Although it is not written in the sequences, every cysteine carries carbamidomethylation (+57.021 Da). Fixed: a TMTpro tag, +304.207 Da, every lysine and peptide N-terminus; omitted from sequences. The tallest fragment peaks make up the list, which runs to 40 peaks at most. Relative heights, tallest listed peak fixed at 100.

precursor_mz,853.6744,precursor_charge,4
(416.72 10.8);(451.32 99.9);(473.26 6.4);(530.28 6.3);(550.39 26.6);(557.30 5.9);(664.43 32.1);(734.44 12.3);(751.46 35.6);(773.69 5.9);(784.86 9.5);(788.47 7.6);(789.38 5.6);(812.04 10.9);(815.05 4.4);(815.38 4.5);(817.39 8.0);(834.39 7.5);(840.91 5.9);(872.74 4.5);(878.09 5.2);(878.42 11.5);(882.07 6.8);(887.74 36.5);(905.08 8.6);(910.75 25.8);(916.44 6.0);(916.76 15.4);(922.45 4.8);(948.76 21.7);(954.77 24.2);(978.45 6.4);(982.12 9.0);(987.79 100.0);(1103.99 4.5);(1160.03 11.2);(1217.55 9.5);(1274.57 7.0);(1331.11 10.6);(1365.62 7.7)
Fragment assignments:
  451.32 y1
  550.39 y2
  664.43 y3
  751.46 y4
  557.30 b2
  416.72 b4^2
  473.26 b5^2
  530.28 b6^2
  784.86 b10^2
  1160.03 b16^2
  773.69 b16^3
  1217.55 b17^2
  812.04 b17^3
  1274.57 b18^2
  1331.11 b19^2
  887.74 b19^3
  916.76 b20^3
  954.77 b21^3
  987.79 b22^3
  734.44 y4-17
  1365.62 b20-18^2
ID: HDQFINS(+79.97)DNLEEEHILDNLSNVK
Estimated confidence: very strong, 99%
Explained intensity: 75%; Bonds covered: 12 of 22; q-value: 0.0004; From protein: Uncharacterized protein (PF3D7_1224700, Q8I5H0); Taxon: Plasmodium falciparum; Measured neutral mass: 3410.668 Da

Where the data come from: The biological material was derived from Plasmodium falciparum 3D7. Experimental condition: strain: 3D7; material: schizonts; treatment: compound 2 for 2 h then washout for 15 min; extract: phosphopeptides (SMOAC TiO2 and Fe-NTA), high pH reversed-phase fraction; tmt mix: PKG-GFP control, pkg T695A and pkg T695E lines (rapamycin treated), 3 biological x 2 technical replicates; fraction: 4. Digest: trypsin. The fragmentation method was CID, and the measurements were made on Orbitrap Eclipse.